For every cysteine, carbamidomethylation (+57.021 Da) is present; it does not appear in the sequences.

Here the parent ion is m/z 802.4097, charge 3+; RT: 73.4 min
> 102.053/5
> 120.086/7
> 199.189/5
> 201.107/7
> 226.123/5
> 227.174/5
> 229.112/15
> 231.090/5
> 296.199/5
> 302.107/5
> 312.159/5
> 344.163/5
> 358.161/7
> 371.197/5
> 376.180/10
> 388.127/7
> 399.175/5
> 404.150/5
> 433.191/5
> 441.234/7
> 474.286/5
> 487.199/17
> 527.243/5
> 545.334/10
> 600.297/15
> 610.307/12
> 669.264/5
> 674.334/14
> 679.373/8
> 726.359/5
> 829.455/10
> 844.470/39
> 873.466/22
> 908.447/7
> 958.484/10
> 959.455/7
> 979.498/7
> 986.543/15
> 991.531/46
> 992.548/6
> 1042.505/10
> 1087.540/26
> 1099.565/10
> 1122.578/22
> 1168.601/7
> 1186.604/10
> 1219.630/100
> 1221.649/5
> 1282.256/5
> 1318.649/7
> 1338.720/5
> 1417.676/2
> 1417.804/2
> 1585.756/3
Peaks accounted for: 474.29 (y3+ +IWR) | 844.47 (y7+) | 991.53 (y8+ +F) | 1122.58 (y9+ +M) | 1219.63 (y10+ +P) | 610.31 (y10++) | 227.17 (b2+ +LI) | 829.46 (b7+) | 958.48 (b8+ +E) | 1087.54 (b9+ +E) | 1186.60 (b10+ +V) | 1168.60 (b10-H2O+) | 358.16 (int VEE) | 433.19 (int PMFG)
Match: LICLTVEEEVPMFGLEAIWR
Confidence: 90%
Modifications: only the fixed ones | Theoretical neutral mass: 2404.2171 Da | Precursor error: -4.1 ppm | Backbone bonds with an ion: 9 of 19 | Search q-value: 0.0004 | Measured neutral mass: 2404.207 Da | Residues whose order the peaks leave open: C3-E7, G14-A17, I18-R20

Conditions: The enzyme used for digestion was trypsin.